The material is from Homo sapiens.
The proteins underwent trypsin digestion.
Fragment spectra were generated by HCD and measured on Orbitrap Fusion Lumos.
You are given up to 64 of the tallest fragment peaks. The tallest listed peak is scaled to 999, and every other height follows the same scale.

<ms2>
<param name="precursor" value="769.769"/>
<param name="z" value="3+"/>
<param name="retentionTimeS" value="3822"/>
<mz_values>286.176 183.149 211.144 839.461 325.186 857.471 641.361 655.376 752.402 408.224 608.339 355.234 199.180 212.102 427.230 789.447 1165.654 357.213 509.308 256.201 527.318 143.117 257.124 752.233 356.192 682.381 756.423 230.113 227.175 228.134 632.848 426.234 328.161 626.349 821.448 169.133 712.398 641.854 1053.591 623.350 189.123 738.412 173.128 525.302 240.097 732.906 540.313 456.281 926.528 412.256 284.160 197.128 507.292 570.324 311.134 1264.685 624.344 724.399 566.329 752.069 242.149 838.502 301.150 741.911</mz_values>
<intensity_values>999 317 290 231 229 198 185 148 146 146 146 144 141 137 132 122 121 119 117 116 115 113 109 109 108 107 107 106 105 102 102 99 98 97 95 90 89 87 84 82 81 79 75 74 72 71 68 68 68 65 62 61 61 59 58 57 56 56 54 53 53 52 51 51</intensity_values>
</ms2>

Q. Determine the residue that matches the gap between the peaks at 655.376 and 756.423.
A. The step is 101.047; threonine (T) has residue mass 101.048 and matches it.

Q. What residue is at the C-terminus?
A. Glycine, symbol G.

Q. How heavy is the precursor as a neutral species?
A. 2306.285 Da, where the mass equals 3 times (m/z − 1.00728).

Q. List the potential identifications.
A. IIQTAQTTPVQTVTIVQQAPLG - 99%

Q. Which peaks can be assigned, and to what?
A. {"y3+": 286.176, "b8-H2O+": 839.461, "internal-PVQ": 325.186, "b8+": 857.471, "b6+": 655.376, "b3+": 355.234, "a2+": 199.180, "internal-VQQA": 427.230, "y4+": 357.213, "b5-H2O+": 509.308, "b5+": 527.318, "internal-VQQ": 356.192, "b7+": 756.423, "b2+": 227.175, "internal-TPVQ": 426.234, "internal-QQA": 328.161, "internal-PVQTVT": 626.349, "y7+": 712.398, "b10+": 1053.591, "y2+": 189.123, "b7-H2O+": 738.412, "internal-PVQTV": 525.302, "b4+": 456.281, "y9+": 926.528, "b12-H2O+": 1264.685, "internal-QTA": 301.150}

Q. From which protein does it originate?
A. Forkhead box protein K2 (FOXK2, Q01167), residues 545 to 566.